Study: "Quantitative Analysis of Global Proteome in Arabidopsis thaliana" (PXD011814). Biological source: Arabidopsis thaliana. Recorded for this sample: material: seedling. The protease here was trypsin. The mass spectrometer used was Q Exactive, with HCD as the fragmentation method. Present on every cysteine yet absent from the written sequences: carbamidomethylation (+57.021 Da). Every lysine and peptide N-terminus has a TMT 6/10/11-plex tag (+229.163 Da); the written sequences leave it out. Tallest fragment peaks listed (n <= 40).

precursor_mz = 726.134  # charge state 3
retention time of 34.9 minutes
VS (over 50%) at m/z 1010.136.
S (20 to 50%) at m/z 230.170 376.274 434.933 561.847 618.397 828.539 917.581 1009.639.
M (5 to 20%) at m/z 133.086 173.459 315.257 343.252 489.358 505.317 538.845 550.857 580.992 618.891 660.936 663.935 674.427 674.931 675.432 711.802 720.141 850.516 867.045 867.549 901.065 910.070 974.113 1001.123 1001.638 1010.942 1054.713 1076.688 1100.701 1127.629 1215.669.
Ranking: no peptide assigned